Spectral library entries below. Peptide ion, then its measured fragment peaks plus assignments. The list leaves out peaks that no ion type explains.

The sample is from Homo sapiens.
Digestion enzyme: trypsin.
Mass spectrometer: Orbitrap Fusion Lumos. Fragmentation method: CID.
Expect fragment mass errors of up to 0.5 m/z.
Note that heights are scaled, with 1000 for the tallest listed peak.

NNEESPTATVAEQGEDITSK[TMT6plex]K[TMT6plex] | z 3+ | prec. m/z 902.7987
1067.54,1000 "y16^2"; 1111.08,597 "y17^2"; 932.95,238 "y13^2"; 832.80,214 "y11^2";
1240.11,202 "y19^2"; 968.45,108 "y14^2"; 1175.07,64 "y18^2"; 881.98,59 "y12^2";
574.29,41 "b5"; 358.16,34 "b3"; 557.21,33 "b5-NH3"; 487.23,28 "b4";
796.93,27 "y10^2"; 376.34,25 "y1"; 341.18,25 "b3-NH3"; 556.20,22 "b5-H2O";
843.40,21 "b8"
Match probability: 99%

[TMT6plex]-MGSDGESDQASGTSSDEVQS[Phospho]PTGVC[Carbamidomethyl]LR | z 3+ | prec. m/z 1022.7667
990.49,1000 "parent-H3PO4^3"; 1310.45,329 "b24^2"; 969.53,270 "y8"; 448.31,221 "y3";
1301.49,147 "b24-H2O^2 or b24-NH3^2"; 802.46,139 "y7"; 604.42,138 "y5"; 970.56,117 "y8+i";
1207.58,108 "b10"; 1208.52,100 "b10+i"; 1452.65,94 "b13"; 976.87,94 "b18-H2O^2 or b18-NH3^2";
1294.60,89 "b11"; 936.16,69 "b17^2"; 1136.53,60 "b9"; 1080.54,60 "y9-NH3";
1295.67,54 "b11+i"; 449.25,50 "y3+i"; 806.39,50 "b6"; 1453.59,49 "b13+i";
803.55,48 "y7+i"; 887.23,44 "y16^2"; 1137.61,42 "b9+i"; 1196.71,39 "y10";
951.42,37 "y8-H2O"; 1097.55,36 "y9"; 1540.69,36 "b14+i"; 1539.59,33 "b14";
1197.64,33 "y10+i"; 999.51,33 "y9-H3PO4"; 1969.81,33 "b18"; 1081.47,30 "y9-NH3+i";
547.34,29 "y4"; 893.44,26 "b7"
Match probability: 98%

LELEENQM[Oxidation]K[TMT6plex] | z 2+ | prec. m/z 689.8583
568.84,1000 "y7^2"; 523.35,614 "y2"; 681.25,603 "parent-H2O^2"; 765.46,564 "y4";
894.53,547 "y5"; 376.27,488 "y1"; 651.43,394 "y3"; 1023.55,312 "y6";
485.31,206 "b4"; 856.50,188 "b7"; 1003.55,179 "b8"; 243.15,155 "b2";
614.31,150 "b5"; 839.43,132 "b7-NH3"; 986.50,127 "b8-NH3"; 728.40,119 "b6";
356.26,101 "b3"; 1136.72,95 "y7"; 503.39,82 "y6-H2O^2"; 711.45,74 "b6-NH3";
512.32,68 "y6^2"; 596.29,59 "b5-H2O"; 877.44,56 "y5-NH3"; 586.34,48 "a5";
876.55,46 "y5-H2O"; 215.16,45 "a2"; 457.28,44 "a4"
Match probability: 99%